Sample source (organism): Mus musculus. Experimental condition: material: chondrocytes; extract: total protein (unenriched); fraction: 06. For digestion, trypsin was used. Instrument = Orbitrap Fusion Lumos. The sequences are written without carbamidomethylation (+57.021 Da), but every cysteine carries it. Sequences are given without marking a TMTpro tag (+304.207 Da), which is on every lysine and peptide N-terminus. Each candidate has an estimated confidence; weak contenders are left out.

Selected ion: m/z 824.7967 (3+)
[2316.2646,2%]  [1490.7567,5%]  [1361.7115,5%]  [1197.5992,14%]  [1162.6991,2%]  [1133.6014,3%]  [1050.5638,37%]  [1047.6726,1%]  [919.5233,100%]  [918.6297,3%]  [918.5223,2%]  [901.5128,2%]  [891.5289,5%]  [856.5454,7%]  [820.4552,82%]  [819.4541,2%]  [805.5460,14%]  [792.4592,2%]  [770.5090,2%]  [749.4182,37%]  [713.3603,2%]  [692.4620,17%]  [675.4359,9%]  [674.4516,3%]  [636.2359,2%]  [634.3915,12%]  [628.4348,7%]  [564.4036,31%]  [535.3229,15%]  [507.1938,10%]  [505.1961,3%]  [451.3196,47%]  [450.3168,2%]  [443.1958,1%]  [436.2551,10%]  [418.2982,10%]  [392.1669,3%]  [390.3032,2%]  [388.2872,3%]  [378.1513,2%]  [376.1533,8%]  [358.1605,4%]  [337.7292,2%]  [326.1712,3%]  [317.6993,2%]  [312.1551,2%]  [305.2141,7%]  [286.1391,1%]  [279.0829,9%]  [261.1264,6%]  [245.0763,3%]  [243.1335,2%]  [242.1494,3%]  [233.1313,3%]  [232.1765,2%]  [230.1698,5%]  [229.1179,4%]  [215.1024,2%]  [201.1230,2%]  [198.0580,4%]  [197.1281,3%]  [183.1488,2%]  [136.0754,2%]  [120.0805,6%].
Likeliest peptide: MVVDAVMM[+15.9949]LDELLQLK (high, 98%)
Formula: C97[13C]14H192N20[15N]4O31S3; Theoretical neutral mass: 2471.3699 Da; Mass error: -0.6 ppm; Explained intensity: 87%; Backbone bonds with an ion: 15 of 15; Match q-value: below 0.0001; Protein: T-complex protein 1 subunit eta (Cct7, P80313); Species: Mus musculus; Measured neutral mass: 2471.368 Da
Peak labels:
[2316.2646,2%](none)  [1490.7567,5%](b(11)-CH4SO+)  [1361.7115,5%](b(10)-CH4SO+)  [1197.5992,14%](b(8)+)  [1162.6991,2%](y(7)+)  [1133.6014,3%](b(8)-CH4SO+)  [1050.5638,37%](b(7)+)  [1047.6726,1%](y(6)+)  [919.5233,100%](b(6)+)  [918.6297,3%](y(5)+)  [918.5223,2%](none)  [901.5128,2%](b(6)-H2O+)  [891.5289,5%](a(6)+)  [856.5454,7%](none)  [820.4552,82%](b(5)+)  [819.4541,2%](none)  [805.5460,14%](y(4)+)  [792.4592,2%](a(5)+)  [770.5090,2%](none)  [749.4182,37%](b(4)+)  [713.3603,2%](none)  [692.4620,17%](y(3)+)  [675.4359,9%](y(3)-NH3+)  [674.4516,3%](y(3)-H2O+)  [636.2359,2%](none)  [634.3915,12%](b(3)+)  [628.4348,7%](none)  [564.4036,31%](y(2)+)  [535.3229,15%](b(2)+)  [507.1938,10%](internal MM[+15.9949]LD)  [505.1961,3%](internal M[+15.9949]LDE)  [451.3196,47%](y(1)+)  [450.3168,2%](none)  [443.1958,1%](none)  [436.2551,10%](b(1)+)  [418.2982,10%](none)  [392.1669,3%](internal MM[+15.9949]L)  [390.3032,2%](none)  [388.2872,3%](none)  [378.1513,2%](internal VMM[+15.9949])  [376.1533,8%](internal M[+15.9949]LD)  [358.1605,4%](internal LDE)  [337.7292,2%](none)  [326.1712,3%](none)  [317.6993,2%](none)  [312.1551,2%](none)  [305.2141,7%](tag ion)  [286.1391,1%](internal VDA)  [279.0829,9%](internal MM[+15.9949])  [261.1264,6%](internal M[+15.9949]L)  [245.0763,3%](internal DE)  [243.1335,2%](internal EL)  [242.1494,3%](internal LQ)  [233.1313,3%](internal M[+15.9949]L-CO)  [232.1765,2%](none)  [230.1698,5%](none)  [229.1179,4%](internal LD)  [215.1024,2%](internal VD)  [201.1230,2%](internal LD-CO)  [198.0580,4%](none)  [197.1281,3%](none)  [183.1488,2%](none)  [136.0754,2%](none)  [120.0805,6%](none).